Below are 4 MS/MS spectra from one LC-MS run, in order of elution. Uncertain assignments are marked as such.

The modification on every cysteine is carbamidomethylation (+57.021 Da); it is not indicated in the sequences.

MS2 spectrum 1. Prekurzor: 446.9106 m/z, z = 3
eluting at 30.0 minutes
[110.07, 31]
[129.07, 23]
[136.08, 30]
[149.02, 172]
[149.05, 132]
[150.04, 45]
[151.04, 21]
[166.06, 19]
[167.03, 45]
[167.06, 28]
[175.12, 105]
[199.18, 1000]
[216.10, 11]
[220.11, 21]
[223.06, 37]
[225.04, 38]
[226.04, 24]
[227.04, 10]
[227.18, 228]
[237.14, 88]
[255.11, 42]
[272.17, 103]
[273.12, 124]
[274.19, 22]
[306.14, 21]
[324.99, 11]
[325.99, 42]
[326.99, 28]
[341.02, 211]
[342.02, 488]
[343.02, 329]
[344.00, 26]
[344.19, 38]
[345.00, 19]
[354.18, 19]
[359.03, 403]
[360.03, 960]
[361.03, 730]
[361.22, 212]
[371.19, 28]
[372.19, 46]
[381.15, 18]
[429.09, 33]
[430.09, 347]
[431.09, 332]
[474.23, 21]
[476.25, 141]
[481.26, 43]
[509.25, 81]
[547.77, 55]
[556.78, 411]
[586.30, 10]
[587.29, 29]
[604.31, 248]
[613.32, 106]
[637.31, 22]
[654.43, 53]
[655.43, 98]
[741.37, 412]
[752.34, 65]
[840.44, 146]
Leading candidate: LLGSQVHQDSVR, 99%
Matched peaks: 110.07 = Imm-H | 175.12 = y1 | 199.18 = a2 | 227.18 = b2 | 255.11 = internal GSQ-H2O | 273.12 = internal GSQ | 274.19 = y2 | 344.19 = y3-NH3 | 361.22 = y3 | 371.19 = y6²⁺ | 372.19 = internal GSQV | 381.15 = internal HQD | 476.25 = y4 | 547.77 = y10-H2O²⁺ | 556.78 = y10²⁺ | 586.30 = y5-H2O | 604.31 = y5 | 613.32 = y11²⁺ | 741.37 = y6 | 840.44 = y7

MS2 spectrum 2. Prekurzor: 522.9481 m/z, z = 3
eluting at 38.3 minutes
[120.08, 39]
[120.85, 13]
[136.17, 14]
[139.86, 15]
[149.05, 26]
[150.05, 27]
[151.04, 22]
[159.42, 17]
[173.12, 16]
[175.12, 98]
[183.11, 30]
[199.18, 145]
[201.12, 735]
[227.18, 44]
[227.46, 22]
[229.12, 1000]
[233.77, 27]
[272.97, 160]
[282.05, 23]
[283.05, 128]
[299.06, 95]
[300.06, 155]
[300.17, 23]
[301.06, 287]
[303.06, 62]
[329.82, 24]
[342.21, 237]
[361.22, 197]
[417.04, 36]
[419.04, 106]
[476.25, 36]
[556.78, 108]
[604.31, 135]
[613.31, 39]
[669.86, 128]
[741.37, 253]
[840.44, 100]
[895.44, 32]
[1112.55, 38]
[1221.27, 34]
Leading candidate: VELLGSQVHQDSVR, 99%
Matched peaks: 175.12 = y1 | 199.18 = internal LL-CO | 201.12 = a2 | 227.18 = internal LL | 229.12 = b2 | 342.21 = b3 | 361.22 = y3 | 476.25 = y4 | 556.78 = y10²⁺ | 604.31 = y5 | 669.86 = y12²⁺ | 741.37 = y6 | 840.44 = y7 | 1112.55 = y10

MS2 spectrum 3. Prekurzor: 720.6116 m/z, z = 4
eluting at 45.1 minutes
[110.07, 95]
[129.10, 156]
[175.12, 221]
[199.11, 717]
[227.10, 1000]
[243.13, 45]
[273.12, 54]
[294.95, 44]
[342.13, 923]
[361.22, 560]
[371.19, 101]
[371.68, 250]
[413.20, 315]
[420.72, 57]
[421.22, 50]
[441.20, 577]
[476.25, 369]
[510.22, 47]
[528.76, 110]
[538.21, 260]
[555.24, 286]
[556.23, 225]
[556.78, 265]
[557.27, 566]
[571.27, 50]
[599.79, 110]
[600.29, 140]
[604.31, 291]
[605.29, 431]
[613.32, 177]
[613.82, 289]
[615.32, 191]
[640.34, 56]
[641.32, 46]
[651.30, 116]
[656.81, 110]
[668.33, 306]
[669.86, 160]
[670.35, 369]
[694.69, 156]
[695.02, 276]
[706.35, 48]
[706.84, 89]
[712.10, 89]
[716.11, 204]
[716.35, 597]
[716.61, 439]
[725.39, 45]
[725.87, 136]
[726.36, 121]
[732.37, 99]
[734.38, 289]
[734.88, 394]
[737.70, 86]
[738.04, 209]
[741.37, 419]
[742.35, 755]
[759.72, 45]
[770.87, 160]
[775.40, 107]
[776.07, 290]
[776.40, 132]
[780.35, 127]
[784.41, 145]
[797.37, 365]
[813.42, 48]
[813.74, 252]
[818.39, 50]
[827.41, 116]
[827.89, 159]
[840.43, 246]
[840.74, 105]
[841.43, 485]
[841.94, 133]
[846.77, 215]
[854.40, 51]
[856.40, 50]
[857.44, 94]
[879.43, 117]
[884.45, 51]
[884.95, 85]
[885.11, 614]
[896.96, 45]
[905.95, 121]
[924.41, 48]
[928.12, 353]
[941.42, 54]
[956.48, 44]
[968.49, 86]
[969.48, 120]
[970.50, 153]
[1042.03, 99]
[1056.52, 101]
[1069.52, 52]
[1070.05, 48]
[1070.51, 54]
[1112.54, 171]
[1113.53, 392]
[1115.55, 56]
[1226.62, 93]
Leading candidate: PEDVNLEGSKENVELLGSQ(+0.98)VHQDSVR, 80% or PEDVNLEGSKENVELLGSQVHQ(+0.98)DSVR, 15%
Same sequence; the site is what is uncertain.
Matched peaks, taking the likeliest candidate: 110.07 = Imm-H | 175.12 = y1 | 199.11 = a2 | 227.10 = b2 | 243.13 = internal LE | 342.13 = b3 | 361.22 = y3 | 371.19 = y6²⁺ | 413.20 = a4 | 420.72 = y7²⁺ | 441.20 = b4 | 476.25 = y4 | 528.76 = y9²⁺ | 538.21 = b5-NH3 | 555.24 = b5 | 557.27 = y10²⁺ | 599.79 = b11²⁺ | 600.29 = b11²⁺+i | 604.31 = y5 | 605.29 = y11-NH3²⁺ | 613.82 = y11²⁺ | 651.30 = b6-NH3 | 656.81 = b12²⁺ | 668.33 = b6 | 670.35 = y12²⁺ | 695.02 = y19³⁺ | 706.35 = b13²⁺ | 716.11 = parent-H2O⁴⁺ | 716.35 = parent-NH3⁴⁺ | 716.61 = parent-NH3⁴⁺+i | 725.87 = y13-H2O²⁺ | 726.36 = y13-NH3²⁺ | 734.88 = y13²⁺ | 738.04 = y20³⁺ | 741.37 = y6 | 770.87 = b14²⁺ | 775.40 = y14-H2O²⁺ | 780.35 = b7-NH3 | 784.41 = y14²⁺ | 797.37 = b7 | 813.74 = y22³⁺ | 818.39 = b15-H2O²⁺ | 827.41 = b15²⁺ | 840.43 = y7 | 841.43 = y15²⁺ | 846.77 = y23³⁺ | 854.40 = b8 | 885.11 = y24³⁺ | 905.95 = y16²⁺ | 924.41 = b9-NH3 | 928.12 = y25³⁺ | 941.42 = b9 | 969.48 = y8 | 1042.03 = y19²⁺ | 1056.52 = y9 | 1069.52 = b10 | 1113.53 = y10 | 1226.62 = y11

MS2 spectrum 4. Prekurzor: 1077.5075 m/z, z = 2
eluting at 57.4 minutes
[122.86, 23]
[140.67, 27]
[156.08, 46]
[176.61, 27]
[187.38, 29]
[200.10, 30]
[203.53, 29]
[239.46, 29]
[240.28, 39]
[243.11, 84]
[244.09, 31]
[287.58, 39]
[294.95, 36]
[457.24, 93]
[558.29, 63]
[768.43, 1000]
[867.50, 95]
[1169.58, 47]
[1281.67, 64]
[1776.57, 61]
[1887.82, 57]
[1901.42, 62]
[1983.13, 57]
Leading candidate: EEENQENLDWVPLTTLSH, 90%
Matched peaks: 156.08 = y1 | 243.11 = y2 | 457.24 = y4 | 558.29 = y5 | 768.43 = y7 | 867.50 = y8 | 1281.67 = y11

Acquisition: The sample analysed here came from Homo sapiens. Fragmented by HCD.